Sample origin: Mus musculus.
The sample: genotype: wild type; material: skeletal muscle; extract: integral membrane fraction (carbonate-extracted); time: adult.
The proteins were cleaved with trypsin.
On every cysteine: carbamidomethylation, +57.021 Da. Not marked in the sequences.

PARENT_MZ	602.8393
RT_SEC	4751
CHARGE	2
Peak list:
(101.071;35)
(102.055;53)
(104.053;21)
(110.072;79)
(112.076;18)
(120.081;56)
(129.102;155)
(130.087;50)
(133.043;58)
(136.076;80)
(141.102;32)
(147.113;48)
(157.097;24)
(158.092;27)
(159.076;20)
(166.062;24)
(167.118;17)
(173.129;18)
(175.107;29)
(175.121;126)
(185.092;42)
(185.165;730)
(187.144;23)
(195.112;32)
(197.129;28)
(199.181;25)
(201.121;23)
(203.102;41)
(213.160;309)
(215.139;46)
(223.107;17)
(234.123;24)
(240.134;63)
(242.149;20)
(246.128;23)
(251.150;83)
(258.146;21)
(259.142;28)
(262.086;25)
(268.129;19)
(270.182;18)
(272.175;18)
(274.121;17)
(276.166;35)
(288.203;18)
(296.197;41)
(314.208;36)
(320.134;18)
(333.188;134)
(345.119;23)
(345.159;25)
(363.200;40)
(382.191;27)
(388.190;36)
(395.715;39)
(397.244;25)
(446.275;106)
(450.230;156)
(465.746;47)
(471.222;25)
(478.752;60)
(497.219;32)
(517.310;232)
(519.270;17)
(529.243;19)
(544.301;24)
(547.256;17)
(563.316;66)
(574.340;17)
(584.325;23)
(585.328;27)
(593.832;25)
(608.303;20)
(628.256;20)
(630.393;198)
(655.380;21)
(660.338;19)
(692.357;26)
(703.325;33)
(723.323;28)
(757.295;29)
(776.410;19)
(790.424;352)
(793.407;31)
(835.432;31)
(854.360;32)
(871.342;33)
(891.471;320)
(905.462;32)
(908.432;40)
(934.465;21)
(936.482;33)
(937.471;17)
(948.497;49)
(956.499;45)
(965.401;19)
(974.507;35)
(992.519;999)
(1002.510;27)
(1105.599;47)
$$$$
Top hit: VITTCLALGTR
Est. probability: 99%
Other contenders: none close
Error: -0.4 ppm; Intensity explained: 65%; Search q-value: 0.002; Precursor neutral mass: 1203.664 Da; Specificity: one end was not made by the enzyme; Residues the ladder does not order: none
Annotated peaks:
| m/z | ion |
|---|---|
| 175.121 | y1 |
| 276.166 | y2 |
| 333.188 | y3 |
| 446.275 | y4 |
| 517.310 | y5 |
| 630.393 | y6 |
| 790.424 | y7 |
| 395.715 | y7++ |
| 891.471 | y8 |
| 992.519 | y9 |
| 1105.599 | y10 |
| 213.160 | b2 |
| 314.208 | b3 |
| 158.092 | y1-NH3 |
| 259.142 | y2-NH3 |
| 974.507 | y9-H2O |
| 544.301 | y10-H2O++ |
| 296.197 | b3-H2O |
| 397.244 | b4-H2O |
| 185.165 | a2 |
| 593.832 | parent-H2O++ |
| 159.076 | int. GT |
| 175.107 | int. TT-CO |
| 185.092 | int. TT-H2O |
| 187.144 | int. IT-CO |
| 197.129 | int. IT-H2O |
| 203.102 | int. TT |
| 215.139 | int. IT |
| 242.149 | int. ALG |
| 246.128 | int. CL-CO |
| 262.086 | int. TC |
| 274.121 | int. CL |
| 345.159 | int. CLA |
| 133.043 | immonium C(cam) |